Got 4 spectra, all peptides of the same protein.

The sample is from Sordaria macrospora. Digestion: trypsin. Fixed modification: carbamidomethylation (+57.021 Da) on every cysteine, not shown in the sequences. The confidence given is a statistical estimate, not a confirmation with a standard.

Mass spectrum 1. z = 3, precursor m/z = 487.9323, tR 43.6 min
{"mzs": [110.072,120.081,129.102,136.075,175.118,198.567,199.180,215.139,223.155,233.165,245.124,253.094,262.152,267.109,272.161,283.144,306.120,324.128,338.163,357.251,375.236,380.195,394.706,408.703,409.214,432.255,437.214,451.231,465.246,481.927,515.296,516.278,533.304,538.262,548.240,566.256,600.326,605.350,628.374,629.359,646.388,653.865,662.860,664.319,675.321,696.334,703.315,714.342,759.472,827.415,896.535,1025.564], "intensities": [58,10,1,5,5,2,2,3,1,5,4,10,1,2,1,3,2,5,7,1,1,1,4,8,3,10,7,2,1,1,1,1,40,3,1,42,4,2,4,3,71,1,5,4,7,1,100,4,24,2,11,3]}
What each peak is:
175.118 y1
262.152 y2
375.236 y3
432.255 y4
533.304 y5
646.388 y6
759.472 y7
896.535 y8
1025.564 y9
605.350 y11(2+)
662.860 y12(2+)
253.094 b2
324.128 b3
437.214 b4
566.256 b5
703.315 b6
408.703 b7(2+)
465.246 b8(2+)
245.124 y2-NH3
515.296 y5-H2O
516.278 y5-NH3
628.374 y6-H2O
629.359 y6-NH3
653.865 y12-H2O(2+)
306.120 b3-H2O
548.240 b5-H2O
538.262 a5
675.321 a6
481.927 parent-H2O(3+)
215.139 internal LT
267.109 internal EH
272.161 internal LTG
380.195 internal IEH
451.231 internal AIEH
110.072 imm H
Peptide call: HDAIEHILTGISR - 99%

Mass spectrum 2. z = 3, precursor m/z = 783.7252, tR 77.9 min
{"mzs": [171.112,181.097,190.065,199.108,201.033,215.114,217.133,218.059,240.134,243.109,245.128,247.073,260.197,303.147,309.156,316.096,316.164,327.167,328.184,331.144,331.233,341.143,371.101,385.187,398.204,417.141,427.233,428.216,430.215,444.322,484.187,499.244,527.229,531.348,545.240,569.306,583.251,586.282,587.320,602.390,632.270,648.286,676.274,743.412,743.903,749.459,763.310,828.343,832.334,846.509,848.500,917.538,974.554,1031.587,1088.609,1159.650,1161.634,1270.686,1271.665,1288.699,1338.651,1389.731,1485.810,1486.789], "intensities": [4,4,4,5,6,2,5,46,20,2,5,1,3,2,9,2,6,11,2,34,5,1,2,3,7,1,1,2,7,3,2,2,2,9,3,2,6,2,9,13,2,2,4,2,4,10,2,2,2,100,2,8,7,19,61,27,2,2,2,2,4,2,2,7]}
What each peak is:
260.197 y2
331.233 y3
444.322 y4
531.348 y5
602.390 y6
749.459 y7
846.509 y8
917.538 y9
974.554 y10
1031.587 y11
1088.609 y12
1159.650 y13
1485.810 y16
743.412 y16(2+)
218.059 b2
331.144 b3
430.215 b4
545.240 b5
676.274 b6
763.310 b7
1270.686 y14-NH3
527.229 b5-H2O
190.065 a2
303.147 a3
648.286 a6
171.112 internal TP-CO
181.097 internal TP-H2O
199.108 internal TP
217.133 internal PF-CO
243.109 internal AGGG
245.128 internal PF
247.073 internal DM
309.156 internal PTQ-H2O
316.164 internal APF
327.167 internal PTQ
398.204 internal PTQA
428.216 internal TPTQ
587.320 internal PFASLA
Peptide call: GCIVDMSTPTQAGGGAPFASLALK - 99%

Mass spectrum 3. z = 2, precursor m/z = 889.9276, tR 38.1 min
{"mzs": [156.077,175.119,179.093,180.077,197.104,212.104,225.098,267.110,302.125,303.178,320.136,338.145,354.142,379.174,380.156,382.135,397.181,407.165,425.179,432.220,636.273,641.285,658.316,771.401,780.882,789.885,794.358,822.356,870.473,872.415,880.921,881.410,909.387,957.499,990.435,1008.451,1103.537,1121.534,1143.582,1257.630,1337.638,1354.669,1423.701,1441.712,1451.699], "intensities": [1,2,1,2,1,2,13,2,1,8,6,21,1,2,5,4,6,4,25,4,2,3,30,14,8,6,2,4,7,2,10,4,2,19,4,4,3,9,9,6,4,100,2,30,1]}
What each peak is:
175.119 y1
303.178 y2
432.220 y3
658.316 y5
771.401 y6
870.473 y7
957.499 y8
1143.582 y9
1257.630 y10
1354.669 y11
1441.712 y12
789.885 y13(2+)
338.145 b3
425.179 b4
636.273 b6
822.356 b7
909.387 b8
1008.451 b9
1121.534 b10
641.285 y5-NH3
1337.638 y11-NH3
1423.701 y12-H2O
780.882 y13-H2O(2+)
320.136 b3-H2O
407.165 b4-H2O
990.435 b9-H2O
1103.537 b10-H2O
794.358 b14-NH3(2+)
397.181 a4
880.921 parent-H2O(2+)
881.410 parent-NH3(2+)
197.104 internal HS-CO
212.104 internal PN
225.098 internal HS
267.110 internal EH
354.142 internal EHS
Peptide call: AEHSPNWSVLPEEQR - 99%

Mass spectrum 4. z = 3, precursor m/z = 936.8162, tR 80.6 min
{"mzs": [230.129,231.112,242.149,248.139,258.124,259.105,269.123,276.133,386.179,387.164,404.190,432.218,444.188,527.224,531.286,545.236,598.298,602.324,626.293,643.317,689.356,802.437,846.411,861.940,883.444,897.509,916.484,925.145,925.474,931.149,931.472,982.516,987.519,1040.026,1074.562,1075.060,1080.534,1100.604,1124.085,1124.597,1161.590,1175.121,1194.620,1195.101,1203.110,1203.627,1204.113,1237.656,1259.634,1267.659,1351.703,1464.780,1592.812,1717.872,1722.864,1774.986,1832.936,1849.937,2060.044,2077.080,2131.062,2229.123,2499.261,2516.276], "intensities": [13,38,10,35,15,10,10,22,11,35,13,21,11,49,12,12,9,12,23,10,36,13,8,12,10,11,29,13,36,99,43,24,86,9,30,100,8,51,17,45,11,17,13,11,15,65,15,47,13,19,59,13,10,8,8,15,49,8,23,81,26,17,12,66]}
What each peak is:
432.218 y4
531.286 y5
602.324 y6
689.356 y7
802.437 y8
916.484 y9
987.519 y10
1100.604 y11
1237.656 y12
1351.703 y13
1464.780 y14
1849.937 y17
925.474 y17(2+)
2077.080 y19
1074.562 y20(2+)
1124.085 y21(2+)
1203.110 y23(2+)
276.133 b2
404.190 b3
846.411 b8
1832.936 y17-NH3
2060.044 y19-NH3
2131.062 y20-NH3
1194.620 y23-NH3(2+)
2516.276 y24-NH3
258.124 b2-H2O
259.105 b2-NH3
386.179 b3-H2O
387.164 b3-NH3
444.188 b4-NH3
545.236 b5-NH3
643.317 b6-H2O
248.139 a2
931.149 parent-NH3(3+)
242.149 internal IQ
Peptide call: QFQGTVANIQEQINHLANLSAVAGER - 99%

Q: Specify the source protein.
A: C-CAP/cofactor C-like domain-containing protein (SMACR_03695, A0A8S9A1S2).

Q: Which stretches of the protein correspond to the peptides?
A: QFQGTVANIQEQINHLANLSAVAGER (19-44), HDAIEHILTGISR (45-57), GCIVDMSTPTQAGGGAPFASLALK (227-250), AEHSPNWSVLPEEQR (340-354).

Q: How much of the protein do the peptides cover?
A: The covered part amounts to 78 of 385 residues (20%).